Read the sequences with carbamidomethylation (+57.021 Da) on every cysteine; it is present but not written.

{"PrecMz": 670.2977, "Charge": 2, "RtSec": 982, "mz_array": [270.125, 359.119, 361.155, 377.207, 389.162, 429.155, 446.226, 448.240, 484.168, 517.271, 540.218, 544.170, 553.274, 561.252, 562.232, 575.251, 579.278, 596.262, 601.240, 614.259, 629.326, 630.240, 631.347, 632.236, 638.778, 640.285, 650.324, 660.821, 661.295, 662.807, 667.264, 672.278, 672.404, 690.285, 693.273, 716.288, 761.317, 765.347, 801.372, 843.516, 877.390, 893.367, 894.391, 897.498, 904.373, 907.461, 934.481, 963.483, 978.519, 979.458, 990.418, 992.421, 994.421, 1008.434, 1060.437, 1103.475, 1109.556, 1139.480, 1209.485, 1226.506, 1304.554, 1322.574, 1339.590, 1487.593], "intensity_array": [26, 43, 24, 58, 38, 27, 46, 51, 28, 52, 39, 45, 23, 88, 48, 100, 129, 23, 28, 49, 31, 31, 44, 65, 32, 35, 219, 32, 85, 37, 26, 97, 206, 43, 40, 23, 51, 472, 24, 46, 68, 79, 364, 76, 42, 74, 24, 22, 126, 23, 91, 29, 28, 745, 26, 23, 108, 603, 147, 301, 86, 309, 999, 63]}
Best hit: LSMNEDAMATEK
Confidence in the match: 99%
Also possible: none close
Molecular formula: C53H90N14O22S2; Mass error: +1.0 ppm; Cleavages seen: 9 of 11; Measured neutral mass: 1338.581 Da; Residues whose order the peaks leave open: T10-K12
Ion assignments:
* 377.207 = y3
* 448.240 = y4
* 579.278 = y5
* 650.324 = y6
* 765.347 = y7
* 894.391 = y8
* 1008.434 = y9
* 1139.480 = y10
* 1226.506 = y11
* 575.251 = b5
* 690.285 = b6
* 761.317 = b7
* 990.418 = y9-H2O
* 1209.485 = y11-NH3
* 672.278 = b6-H2O
* 661.295 = parent-H2O++
* 1339.590 = parent
* 359.119 = int(NED)

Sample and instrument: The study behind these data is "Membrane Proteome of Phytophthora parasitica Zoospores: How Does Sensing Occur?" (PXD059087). Species sampled: Phytophthora nicotianae. Peptides were generated by digestion with trypsin. Which instrument? timsTOF Pro.